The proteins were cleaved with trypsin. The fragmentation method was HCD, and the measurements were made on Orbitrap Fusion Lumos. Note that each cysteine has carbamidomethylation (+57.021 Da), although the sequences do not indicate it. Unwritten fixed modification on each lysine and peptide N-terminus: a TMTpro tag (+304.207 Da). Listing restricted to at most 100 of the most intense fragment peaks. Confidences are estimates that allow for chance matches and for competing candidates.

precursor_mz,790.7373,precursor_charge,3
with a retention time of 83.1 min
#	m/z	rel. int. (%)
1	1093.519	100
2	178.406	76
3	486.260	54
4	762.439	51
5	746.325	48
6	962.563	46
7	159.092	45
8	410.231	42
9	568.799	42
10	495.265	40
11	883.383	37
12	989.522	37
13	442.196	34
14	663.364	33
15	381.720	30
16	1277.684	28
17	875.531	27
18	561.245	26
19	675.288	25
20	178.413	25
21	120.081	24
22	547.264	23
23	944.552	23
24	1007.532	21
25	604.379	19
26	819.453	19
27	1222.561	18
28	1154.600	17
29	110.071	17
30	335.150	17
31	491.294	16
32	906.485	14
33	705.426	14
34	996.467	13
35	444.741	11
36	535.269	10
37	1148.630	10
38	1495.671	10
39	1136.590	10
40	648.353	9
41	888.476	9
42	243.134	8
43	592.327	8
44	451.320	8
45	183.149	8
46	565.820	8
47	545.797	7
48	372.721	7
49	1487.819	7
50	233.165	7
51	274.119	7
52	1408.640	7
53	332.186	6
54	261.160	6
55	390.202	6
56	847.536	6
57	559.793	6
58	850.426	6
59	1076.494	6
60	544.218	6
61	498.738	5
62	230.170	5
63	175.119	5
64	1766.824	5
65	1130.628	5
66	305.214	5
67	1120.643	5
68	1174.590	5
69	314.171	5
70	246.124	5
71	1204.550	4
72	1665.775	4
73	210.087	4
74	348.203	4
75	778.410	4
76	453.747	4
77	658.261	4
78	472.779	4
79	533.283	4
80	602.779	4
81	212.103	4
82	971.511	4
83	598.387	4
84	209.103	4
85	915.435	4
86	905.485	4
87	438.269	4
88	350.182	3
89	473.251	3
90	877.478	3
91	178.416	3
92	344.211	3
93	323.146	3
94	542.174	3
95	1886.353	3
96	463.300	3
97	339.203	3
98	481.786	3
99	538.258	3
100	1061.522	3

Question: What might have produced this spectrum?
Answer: WITGLSWEPLHANPECR
Chance of being right: 0.99

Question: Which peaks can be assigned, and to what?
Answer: 110.071 -> immonium H, 159.092 -> immonium W, 175.119 -> y1, 209.103 -> internal HA, 212.103 -> internal NP, 246.124 -> internal SW-CO, 274.119 -> internal SW, 305.214 -> whole tag, 323.146 -> internal HAN, 335.150 -> y2, 348.203 -> internal PLH, 442.196 -> y7++, 463.300 -> a1, 491.294 -> b1, 498.738 -> y8++, 533.283 -> internal PLHAN, 538.258 -> y9-H2O++, 544.218 -> y4-NH3, 547.264 -> y9++, 561.245 -> y4, 602.779 -> y10-H2O++, 604.379 -> b2, 658.261 -> y5-NH3, 675.288 -> y5, 705.426 -> b3, 746.325 -> y6, 847.536 -> a5, 875.531 -> b5, 883.383 -> y7, 905.485 -> b13++, 944.552 -> b6-H2O, 962.563 -> b6, 996.467 -> y8, 1076.494 -> y9-NH3, 1093.519 -> y9, 1130.628 -> b7-H2O, 1204.550 -> y10-H2O, 1222.561 -> y10, 1277.684 -> b8, 1408.640 -> y11, 1487.819 -> b10, 1495.671 -> y12, 1665.775 -> y14, 1766.824 -> y15

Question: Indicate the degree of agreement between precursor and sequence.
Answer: Theoretical m/z = 790.7377, thus error = -0.4 ppm.

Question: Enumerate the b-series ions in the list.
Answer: b1, b2, b3, b5, b6, b8, b10 and b13.